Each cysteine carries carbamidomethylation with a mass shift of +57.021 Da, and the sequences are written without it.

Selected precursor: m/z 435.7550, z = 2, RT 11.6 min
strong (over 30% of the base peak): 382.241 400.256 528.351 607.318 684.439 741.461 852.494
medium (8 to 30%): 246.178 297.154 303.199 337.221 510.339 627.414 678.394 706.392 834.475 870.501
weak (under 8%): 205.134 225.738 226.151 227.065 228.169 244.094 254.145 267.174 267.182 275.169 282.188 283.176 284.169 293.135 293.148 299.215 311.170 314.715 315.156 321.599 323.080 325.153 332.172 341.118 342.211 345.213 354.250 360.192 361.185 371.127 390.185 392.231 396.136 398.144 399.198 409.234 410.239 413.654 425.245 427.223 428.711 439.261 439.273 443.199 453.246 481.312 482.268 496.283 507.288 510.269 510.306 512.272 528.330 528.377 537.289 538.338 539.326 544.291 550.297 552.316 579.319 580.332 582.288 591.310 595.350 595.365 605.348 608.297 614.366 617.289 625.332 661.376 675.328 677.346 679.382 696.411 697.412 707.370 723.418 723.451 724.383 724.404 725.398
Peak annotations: y2-H2O at 228.169, b3 at 244.094, y2 at 246.178, internal KPG at 283.176, y3 at 303.199, b4-H2O at 325.153, internal GGVK at 342.211, y4 at 400.256, b5-H2O at 453.246, y5 at 528.351, b6-H2O at 550.297, b7-H2O at 607.318, b7-NH3 at 608.297, b7 at 625.332, y6 at 627.414, y7 at 684.439, b8-H2O at 706.392, b8-NH3 at 707.370, b8 at 724.404, y8 at 741.461, precursor at 870.501
Match: EGGVKPGVK - 0.99
Mods: none | Molecular formula: C38H67N11O12 | Calculated monoisotopic mass: 869.4971 Da | Mass error: -1.9 ppm | Share of listed intensity explained: 53% | Bonds covered: 8 of 8 | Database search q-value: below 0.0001 | Neutral mass: 869.495 Da

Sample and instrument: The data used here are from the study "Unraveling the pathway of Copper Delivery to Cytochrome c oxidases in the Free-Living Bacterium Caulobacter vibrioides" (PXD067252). The sample originates from Caulobacter vibrioides NA1000. The enzyme used for digestion was trypsin. Spectra were acquired on timsTOF Pro.